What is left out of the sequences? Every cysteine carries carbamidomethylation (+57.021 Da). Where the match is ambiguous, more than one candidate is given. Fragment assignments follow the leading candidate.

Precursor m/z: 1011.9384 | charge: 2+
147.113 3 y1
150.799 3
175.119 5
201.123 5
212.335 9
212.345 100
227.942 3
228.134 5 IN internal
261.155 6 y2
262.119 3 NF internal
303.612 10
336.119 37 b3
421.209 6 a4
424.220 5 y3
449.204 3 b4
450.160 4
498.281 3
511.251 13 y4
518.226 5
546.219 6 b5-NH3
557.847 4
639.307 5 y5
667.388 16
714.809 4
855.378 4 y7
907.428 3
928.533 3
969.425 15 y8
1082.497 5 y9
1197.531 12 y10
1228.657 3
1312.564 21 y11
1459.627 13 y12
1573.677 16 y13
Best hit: YGDINFDDLNSEQSYNK selected as M+1 (prob. 90%)
Elemental formula: C87H124N22O34 | Monoisotopic mass: 2020.8650 Da | Bonds covered: 13 of 16 | Protein: Retinol dehydrogenase 14 (RDH14, Q9HBH5) | Residues: 197-213 | Measured neutral mass: 2021.862 Da (M+1 peak) | Stretches of unproven order: Y1-D3, S11-E12

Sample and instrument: Taxonomy: Homo sapiens. Conditions of this sample: strain: primary adipose-derived stem cells; medium: StemPro E8 serum- and albumin-free medium; time: 24 h preconditioning; method: nanoUPLC C18 reversed phase, Q Exactive Plus, positive mode, label-free. The peptides result from digestion with trypsin. Fragmentation method: HCD.